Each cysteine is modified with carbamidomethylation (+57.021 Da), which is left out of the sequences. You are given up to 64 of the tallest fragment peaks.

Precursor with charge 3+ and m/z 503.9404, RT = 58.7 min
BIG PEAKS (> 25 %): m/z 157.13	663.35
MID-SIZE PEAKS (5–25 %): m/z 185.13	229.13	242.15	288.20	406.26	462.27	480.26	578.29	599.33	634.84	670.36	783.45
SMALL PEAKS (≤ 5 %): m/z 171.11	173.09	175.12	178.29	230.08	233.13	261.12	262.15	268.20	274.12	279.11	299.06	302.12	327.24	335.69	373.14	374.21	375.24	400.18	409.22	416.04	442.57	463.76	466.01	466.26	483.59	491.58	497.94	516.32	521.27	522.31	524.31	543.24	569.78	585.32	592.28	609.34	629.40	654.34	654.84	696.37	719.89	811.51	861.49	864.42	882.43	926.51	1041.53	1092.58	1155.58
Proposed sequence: ALGLNDE(me)LAHSSIR, high
Formula: C64H108N20O22
Bond coverage: 13 of 13
Source protein: Cysteine desulfurase IscS (iscS, P0A6B9)
Position in protein: 341-354
Protein's organism: Escherichia coli
Measured neutral mass: 1508.799 Da
Residues the ladder does not order: none
Peak annotations:
157.13	a_2
171.11	int. LG
175.12	y_1
185.13	b_2
230.08	int. ND
242.15	b_3
288.20	y_2
335.69	y_6 2+
373.14	int. NDE(me)
375.24	y_3
400.18	int. GLND
409.22	int. LAHS
442.57	y_12 3+
462.27	y_4
463.76	y_8 2+
480.26	y_13 3+
497.94	precursor-H2O 3+
521.27	y_9 2+
569.78	y_10-NH3 2+
578.29	y_10 2+
599.33	y_5
634.84	y_11 2+
654.34	y_12-H2O 2+
654.84	y_12-NH3 2+
663.35	y_12 2+
670.36	y_6
719.89	y_13 2+
783.45	y_7
926.51	y_8
1041.53	y_9
1155.58	y_10

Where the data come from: Sample: Escherichia coli. Protease used: trypsin. Which instrument and fragmentation? Orbitrap Fusion Lumos and HCD.